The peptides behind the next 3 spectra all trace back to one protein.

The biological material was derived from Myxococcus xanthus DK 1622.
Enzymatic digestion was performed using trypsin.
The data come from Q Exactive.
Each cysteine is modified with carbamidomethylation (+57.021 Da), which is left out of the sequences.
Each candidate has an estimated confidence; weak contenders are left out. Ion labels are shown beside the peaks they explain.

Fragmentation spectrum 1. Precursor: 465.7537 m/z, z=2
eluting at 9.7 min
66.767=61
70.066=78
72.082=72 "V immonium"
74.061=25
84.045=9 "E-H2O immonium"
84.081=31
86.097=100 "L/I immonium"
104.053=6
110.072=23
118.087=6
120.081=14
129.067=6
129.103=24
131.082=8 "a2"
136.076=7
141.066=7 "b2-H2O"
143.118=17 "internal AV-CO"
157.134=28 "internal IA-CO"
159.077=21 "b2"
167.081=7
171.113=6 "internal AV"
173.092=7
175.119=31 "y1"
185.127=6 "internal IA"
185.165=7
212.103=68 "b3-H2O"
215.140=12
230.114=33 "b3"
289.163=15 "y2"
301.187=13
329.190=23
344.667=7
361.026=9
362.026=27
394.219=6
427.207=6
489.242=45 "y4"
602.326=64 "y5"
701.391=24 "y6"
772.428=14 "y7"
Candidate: ASAVIAENR
Estimated probability: 0.99

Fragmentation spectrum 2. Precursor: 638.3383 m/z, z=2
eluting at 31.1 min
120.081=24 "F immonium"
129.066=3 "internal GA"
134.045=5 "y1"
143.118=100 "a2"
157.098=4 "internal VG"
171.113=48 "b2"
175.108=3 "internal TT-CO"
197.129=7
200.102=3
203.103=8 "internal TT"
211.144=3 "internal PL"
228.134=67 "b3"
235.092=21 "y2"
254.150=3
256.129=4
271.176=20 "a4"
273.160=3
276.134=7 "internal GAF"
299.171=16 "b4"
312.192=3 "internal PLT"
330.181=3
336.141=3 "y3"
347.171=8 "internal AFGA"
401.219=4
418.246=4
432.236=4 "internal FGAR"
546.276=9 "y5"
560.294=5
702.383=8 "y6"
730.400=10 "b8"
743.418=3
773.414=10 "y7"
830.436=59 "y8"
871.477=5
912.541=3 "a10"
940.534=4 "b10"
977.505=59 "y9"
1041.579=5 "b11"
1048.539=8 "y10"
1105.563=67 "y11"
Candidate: AVGAFGARPLTTD
Estimated probability: 0.99

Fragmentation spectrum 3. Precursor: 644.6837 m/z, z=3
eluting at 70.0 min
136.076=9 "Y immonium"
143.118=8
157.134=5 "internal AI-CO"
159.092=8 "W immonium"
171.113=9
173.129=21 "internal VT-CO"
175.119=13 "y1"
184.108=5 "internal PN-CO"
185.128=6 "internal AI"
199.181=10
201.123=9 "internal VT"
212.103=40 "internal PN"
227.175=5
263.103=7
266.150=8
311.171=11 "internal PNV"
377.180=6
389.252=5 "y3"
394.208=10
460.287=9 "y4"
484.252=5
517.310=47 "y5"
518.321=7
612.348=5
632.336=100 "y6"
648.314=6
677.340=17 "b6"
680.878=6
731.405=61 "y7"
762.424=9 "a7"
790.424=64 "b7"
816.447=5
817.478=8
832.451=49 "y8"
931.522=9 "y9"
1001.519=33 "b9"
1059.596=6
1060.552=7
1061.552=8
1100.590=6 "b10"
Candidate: KAWAGYLPNVTVN(deam)GAITR
Estimated probability: 0.99

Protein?
Outer membrane efflux protein domain protein (MXAN_6487, Q1CYB4).

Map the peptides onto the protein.
KAWAGYLPNVTVNGAITR (53-70), ASAVIAENR (322-330), AVGAFGARPLTTD (420-432).

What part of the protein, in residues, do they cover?
They account for 40 of the protein's 467 residues (9%).